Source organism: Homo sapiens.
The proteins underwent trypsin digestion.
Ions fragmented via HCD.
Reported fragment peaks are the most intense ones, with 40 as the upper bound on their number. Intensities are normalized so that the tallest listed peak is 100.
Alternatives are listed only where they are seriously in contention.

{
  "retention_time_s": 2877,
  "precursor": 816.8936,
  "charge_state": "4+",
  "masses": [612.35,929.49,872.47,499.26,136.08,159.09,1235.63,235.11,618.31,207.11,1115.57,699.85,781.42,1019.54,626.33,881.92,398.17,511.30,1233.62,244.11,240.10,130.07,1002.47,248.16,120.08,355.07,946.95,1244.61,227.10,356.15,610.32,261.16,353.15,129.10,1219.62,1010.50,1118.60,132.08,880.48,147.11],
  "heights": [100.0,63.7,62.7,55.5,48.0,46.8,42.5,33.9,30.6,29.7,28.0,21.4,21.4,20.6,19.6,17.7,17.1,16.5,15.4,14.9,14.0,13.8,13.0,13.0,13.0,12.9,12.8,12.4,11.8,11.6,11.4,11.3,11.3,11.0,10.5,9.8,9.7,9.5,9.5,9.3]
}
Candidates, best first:
- RVAGDLPYGWEQETDENGQVFFVDHINK as its M+1 isotope, 90%
PTMs: none
Molecular formula: C146H211N39O47
Share of listed intensity explained: 58%
Cleavages seen: 13 of 27
Protein match: WW domain-containing oxidoreductase (WWOX, Q9NZC7)
Location: 54-81
Assignments: {"F immonium": 120.08, "y1-H2O": 129.10, "Y immonium": 136.08, "y1": 147.11, "W immonium": 159.09, "y2": 261.16, "b5": 499.26, "y4": 511.30, "b6": 612.35, "y5": 626.33, "b8": 872.47, "y15++": 881.92, "b9": 929.49, "y8": 1019.54, "b10": 1115.57, "y9": 1118.60, "b11": 1244.61}